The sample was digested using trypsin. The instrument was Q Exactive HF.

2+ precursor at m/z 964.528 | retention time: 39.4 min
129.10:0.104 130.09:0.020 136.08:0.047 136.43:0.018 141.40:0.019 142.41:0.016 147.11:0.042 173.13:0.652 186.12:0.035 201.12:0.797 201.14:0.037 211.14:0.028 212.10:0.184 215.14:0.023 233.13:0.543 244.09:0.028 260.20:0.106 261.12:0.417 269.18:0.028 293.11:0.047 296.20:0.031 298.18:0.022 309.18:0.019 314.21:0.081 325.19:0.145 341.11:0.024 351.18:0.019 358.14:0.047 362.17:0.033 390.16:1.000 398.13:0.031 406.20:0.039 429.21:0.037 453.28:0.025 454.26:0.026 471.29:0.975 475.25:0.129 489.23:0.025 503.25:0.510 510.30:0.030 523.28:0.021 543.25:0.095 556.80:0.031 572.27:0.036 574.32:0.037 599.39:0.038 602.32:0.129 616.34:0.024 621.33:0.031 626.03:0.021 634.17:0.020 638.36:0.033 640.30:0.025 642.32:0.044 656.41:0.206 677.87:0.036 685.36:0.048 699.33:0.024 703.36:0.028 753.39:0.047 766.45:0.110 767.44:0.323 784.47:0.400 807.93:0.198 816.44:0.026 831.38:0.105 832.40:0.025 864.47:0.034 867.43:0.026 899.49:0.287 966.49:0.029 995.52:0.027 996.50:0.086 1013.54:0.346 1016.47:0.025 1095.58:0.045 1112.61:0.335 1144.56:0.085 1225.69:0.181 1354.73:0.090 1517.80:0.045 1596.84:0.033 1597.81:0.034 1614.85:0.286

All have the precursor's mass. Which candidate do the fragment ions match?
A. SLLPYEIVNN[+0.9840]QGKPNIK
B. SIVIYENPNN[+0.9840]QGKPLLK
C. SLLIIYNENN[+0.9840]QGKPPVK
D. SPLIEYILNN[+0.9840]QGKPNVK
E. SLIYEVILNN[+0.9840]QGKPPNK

Select A (SLLPYEIVNN[+0.9840]QGKPNIK). The b and y ions that match come to 22 for A, 4 for B, 6 for C, 8 for D and 6 for E.

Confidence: 0.99
Fragment matches:
390.16  PYE internal
471.29  y4
201.12  b2
173.13  a2
233.13  PY-CO internal
503.25  LPYE internal
261.12  PY internal
784.47  y7
1013.54  y9
1112.61  y10
767.44  y7-NH3
899.49  y8
1614.85  y14
656.41  y6
807.93  y14++
212.10  PN internal
1225.69  y11
325.19  PNI internal
602.32  PYEIV internal
260.20  y2
129.10  y1-H2O
1354.73  y12
996.50  y9-NH3
314.21  b3
685.36  b6-H2O
358.14  NN[+0.9840]Q internal
136.08  imm Y
293.11  YE internal
1517.80  y13
1095.58  y10-NH3
147.11  y1
406.20  YEI internal
599.39  y5
429.21  N[+0.9840]QGK internal
574.32  b5
677.87  y12++
186.12  GK internal
864.47  y15++
1597.81  y14-NH3
1596.84  y14-H2O
556.80  y10++
296.20  b3-H2O
703.36  b6
211.14  LP internal
244.09  N[+0.9840]Q internal
816.44  b7
454.26  y4-NH3
453.28  y4-H2O
130.09  y1-NH3